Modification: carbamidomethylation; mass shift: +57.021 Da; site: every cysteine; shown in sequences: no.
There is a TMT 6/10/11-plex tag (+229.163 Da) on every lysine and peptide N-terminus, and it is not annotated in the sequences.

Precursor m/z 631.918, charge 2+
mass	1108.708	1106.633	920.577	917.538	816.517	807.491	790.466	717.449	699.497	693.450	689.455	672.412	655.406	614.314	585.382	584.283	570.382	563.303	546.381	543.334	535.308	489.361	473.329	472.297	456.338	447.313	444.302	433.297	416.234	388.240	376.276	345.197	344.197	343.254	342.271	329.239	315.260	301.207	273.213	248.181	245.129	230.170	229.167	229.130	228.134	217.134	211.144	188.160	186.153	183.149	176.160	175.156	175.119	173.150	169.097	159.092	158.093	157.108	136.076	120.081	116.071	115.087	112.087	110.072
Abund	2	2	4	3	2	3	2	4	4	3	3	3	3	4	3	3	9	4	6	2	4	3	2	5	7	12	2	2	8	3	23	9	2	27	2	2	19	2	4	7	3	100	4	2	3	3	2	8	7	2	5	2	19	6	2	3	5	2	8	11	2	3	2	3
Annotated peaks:
376.276: y1
447.313: y2
546.381: y3
693.450: y4
807.491: y5
920.577: y6
343.254: b1
456.338: b2
570.382: b3
717.449: b4
816.517: b5
790.466: y5-NH3
315.260: a1
689.455: a4
120.081: immonium F
230.170: tag ion
Peptide: IINFVAK
ID confidence: 0.99
PTMs: only the fixed ones; Monoisotopic mass: 1261.8164 Da; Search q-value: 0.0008; Order taken from the database: none

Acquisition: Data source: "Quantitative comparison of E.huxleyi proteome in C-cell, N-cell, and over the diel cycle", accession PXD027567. The sample material stems from Emiliania huxleyi. Protein digestion was performed with trypsin. Instrument: Q Exactive HF (fragmentation by HCD).